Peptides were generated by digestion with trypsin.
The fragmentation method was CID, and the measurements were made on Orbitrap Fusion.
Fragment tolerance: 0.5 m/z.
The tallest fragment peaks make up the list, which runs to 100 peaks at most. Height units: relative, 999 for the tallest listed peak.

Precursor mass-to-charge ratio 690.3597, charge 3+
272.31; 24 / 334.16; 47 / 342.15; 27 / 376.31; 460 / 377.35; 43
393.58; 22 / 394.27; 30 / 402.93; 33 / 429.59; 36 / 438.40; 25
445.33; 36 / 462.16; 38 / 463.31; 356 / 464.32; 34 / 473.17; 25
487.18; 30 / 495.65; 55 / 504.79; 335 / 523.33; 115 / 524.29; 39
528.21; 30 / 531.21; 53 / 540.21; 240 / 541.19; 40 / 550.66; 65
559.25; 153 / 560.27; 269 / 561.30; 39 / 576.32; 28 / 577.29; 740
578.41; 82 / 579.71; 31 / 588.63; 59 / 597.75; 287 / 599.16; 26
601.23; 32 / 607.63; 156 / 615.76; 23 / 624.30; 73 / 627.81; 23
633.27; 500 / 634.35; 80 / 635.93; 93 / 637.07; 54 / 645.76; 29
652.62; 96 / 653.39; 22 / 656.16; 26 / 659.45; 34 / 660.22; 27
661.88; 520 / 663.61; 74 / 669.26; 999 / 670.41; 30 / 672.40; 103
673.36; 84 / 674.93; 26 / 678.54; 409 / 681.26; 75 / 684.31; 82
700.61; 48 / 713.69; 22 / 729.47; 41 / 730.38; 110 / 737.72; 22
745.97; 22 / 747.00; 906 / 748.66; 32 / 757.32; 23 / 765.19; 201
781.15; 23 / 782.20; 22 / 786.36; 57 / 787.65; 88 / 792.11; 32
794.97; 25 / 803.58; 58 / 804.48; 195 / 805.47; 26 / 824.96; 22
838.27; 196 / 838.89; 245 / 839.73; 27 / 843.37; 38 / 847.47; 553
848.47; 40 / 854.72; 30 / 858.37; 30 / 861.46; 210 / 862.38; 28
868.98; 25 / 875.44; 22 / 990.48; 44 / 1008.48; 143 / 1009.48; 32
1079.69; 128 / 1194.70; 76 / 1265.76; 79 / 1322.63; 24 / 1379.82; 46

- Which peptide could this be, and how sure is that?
    (tmt)-LEEEMFADAGGLNSK(tmt): very strong

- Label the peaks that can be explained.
  747.00 -> b12++ | 577.29 -> y3 | 847.47 -> b14++ | 661.88 -> b10++ | 633.27 -> b9++ | 376.31 -> y1 | 463.31 -> y2 | 504.79 -> b6++ | 597.75 -> b8++ | 560.27 -> y3-NH3 | 838.89 -> b14-H2O++ or b14-NH3++ | 540.21 -> b7++ | 861.46 -> b5 | 804.48 -> y6 | 559.25 -> y3-H2O | 1008.48 -> b6 | 730.38 -> b4 | 672.40 -> y4-H2O | 578.41 -> y3 M+1 | 684.31 -> precursor-H2O+++ | 1194.70 -> b8 | 377.35 -> y1 M+1 | 729.47 -> y5-H2O | 561.30 -> y3-NH3 M+1 | 843.37 -> b5-H2O | 445.33 -> y2-H2O | 464.32 -> y2 M+1 | 1009.48 -> b6 M+1 | 862.38 -> b5 M+1 | 805.47 -> y6 M+1 | 438.40 -> y7++ | 1322.63 -> b10 | 875.44 -> y7

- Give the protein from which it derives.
  Transcription elongation factor S-II (PAPYR_1271, A0ABQ8UU87), residues 184 to 198.

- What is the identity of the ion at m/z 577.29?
  The peak at m/z 577.29 is the ion y3, which here means the last 3 residues (NSK), charge 1+.

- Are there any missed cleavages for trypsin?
  There are none.